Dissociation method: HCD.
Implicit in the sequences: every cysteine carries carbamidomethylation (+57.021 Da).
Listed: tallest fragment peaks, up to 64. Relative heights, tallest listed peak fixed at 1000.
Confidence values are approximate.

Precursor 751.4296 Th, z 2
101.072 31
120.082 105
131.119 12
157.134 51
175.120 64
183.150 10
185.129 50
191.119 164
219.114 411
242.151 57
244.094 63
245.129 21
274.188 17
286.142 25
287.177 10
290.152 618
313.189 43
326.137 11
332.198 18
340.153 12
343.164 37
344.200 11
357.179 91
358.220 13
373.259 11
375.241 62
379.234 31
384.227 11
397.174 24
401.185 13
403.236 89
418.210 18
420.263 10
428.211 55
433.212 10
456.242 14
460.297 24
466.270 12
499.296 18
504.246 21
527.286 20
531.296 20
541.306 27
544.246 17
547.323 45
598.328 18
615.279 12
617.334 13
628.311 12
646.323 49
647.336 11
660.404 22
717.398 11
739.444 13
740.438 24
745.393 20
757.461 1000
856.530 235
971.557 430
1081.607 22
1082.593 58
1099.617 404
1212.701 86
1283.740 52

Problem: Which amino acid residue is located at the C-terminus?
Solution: Arginine (R)

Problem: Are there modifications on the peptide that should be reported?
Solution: Nope.

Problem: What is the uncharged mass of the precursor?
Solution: It is 1500.845 Da, since (m/z − 1.00728) × 2 gives that value.

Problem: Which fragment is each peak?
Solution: 101.072 = Q immonium, 120.082 = F immonium, 157.134 = int AL-CO, 175.120 = y1, 185.129 = int AL, 191.119 = a2, 219.114 = b2, 242.151 = int LQ, 244.094 = int QD, 274.188 = y2, 290.152 = b3, 313.189 = int ALQ, 332.198 = int FAL, 343.164 = int QDV, 357.179 = int LQD, 373.259 = y3, 375.241 = a4, 379.234 = y7²⁺, 403.236 = b4, 531.296 = b5, 541.306 = y10-H2O²⁺, 547.323 = y5, 628.311 = b6-H2O, 646.323 = b6, 660.404 = y6, 717.398 = a7, 739.444 = y7-H2O, 740.438 = y7-NH3, 745.393 = b7, 757.461 = y7, 856.530 = y8, 971.557 = y9, 1081.607 = y10-H2O, 1082.593 = y10-NH3, 1099.617 = y10, 1212.701 = y11, 1283.740 = y12

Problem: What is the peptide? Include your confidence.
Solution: AFALQDVPLSSVVR (prob. 0.99)

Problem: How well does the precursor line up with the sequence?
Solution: With a calculated m/z of 751.4223, the error comes to +9.7 ppm.

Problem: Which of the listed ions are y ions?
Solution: y1, y2, y3, y5, y6, y7, y8, y9, y10, y11 and y12.